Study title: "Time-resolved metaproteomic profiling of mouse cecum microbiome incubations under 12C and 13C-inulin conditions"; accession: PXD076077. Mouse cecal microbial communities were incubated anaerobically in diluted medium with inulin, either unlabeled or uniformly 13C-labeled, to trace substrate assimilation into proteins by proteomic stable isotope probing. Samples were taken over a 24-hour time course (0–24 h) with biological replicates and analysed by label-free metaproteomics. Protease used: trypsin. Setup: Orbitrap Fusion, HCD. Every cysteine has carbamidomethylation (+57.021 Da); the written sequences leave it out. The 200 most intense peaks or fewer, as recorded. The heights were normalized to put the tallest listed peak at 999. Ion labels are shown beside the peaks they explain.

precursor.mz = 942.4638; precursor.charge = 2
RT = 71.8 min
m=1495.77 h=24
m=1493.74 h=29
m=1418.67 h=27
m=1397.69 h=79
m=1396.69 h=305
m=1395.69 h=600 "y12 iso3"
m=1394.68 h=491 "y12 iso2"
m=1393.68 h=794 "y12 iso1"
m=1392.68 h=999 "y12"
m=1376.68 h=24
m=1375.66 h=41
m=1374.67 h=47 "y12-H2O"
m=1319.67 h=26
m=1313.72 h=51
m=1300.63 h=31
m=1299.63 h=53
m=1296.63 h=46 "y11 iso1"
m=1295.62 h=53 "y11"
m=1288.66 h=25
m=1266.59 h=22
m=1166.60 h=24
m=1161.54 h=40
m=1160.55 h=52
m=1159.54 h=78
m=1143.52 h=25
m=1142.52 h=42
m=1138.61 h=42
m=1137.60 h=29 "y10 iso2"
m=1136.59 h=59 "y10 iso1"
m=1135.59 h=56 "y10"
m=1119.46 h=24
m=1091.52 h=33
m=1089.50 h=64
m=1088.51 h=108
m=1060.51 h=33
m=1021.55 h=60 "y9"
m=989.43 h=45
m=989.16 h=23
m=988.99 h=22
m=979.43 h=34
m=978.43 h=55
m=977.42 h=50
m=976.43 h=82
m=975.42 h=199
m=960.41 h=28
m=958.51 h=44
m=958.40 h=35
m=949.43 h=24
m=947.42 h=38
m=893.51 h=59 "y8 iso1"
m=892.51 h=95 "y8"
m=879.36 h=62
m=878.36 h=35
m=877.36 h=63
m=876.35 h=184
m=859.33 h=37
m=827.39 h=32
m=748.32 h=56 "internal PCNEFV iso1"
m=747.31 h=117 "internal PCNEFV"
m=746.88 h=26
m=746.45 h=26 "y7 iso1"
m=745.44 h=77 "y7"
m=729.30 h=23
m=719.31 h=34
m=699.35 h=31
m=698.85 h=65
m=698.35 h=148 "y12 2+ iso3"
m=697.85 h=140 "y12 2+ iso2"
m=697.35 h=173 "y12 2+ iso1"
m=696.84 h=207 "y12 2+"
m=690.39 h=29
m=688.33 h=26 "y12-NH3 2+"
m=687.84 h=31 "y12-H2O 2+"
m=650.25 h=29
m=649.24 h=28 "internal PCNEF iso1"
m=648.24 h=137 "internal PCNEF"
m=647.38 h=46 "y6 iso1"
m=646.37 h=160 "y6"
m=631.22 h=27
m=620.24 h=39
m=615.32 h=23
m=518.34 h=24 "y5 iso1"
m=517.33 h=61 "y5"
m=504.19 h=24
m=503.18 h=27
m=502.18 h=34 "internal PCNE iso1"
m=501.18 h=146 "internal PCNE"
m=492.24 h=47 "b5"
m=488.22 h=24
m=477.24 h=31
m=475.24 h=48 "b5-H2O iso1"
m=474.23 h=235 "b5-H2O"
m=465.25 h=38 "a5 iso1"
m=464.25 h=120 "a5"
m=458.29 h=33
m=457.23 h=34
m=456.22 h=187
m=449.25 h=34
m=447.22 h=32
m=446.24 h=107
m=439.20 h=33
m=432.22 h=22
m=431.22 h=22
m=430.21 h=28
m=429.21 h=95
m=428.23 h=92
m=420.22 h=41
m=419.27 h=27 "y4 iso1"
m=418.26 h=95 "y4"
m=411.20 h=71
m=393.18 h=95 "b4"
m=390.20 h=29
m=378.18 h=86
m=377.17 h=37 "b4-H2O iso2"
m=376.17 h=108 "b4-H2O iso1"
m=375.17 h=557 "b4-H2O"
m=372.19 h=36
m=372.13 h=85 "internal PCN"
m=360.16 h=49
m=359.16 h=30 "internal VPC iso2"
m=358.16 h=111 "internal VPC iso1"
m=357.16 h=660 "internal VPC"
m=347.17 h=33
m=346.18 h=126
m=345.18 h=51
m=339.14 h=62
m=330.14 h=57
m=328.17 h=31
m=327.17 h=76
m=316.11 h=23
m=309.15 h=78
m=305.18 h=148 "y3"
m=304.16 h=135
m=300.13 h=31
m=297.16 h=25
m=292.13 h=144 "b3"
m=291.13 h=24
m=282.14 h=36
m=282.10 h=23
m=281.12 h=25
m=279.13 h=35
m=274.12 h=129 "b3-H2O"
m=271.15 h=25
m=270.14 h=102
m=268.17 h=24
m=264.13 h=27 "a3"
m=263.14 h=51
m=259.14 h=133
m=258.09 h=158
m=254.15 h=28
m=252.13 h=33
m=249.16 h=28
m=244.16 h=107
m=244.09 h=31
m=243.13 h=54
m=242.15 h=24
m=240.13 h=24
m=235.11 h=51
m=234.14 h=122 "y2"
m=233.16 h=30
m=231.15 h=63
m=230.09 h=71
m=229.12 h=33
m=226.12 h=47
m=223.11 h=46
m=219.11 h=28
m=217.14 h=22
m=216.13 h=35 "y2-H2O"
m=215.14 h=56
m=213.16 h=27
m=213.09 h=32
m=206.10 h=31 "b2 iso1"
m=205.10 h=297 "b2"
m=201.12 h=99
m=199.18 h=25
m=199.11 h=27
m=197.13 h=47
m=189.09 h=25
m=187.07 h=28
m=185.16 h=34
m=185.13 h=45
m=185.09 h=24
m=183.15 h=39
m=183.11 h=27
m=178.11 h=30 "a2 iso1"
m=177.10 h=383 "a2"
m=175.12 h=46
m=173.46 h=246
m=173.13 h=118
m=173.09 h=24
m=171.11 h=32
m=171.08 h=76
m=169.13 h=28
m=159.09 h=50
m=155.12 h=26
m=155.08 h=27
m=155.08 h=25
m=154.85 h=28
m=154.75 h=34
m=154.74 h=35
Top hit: GFSTVPCNEFVEVLASK
Match probability: 99%
PTMs: only the fixed ones
Molecular formula: C84H130N20O27S
Precursor error: -0.2 ppm
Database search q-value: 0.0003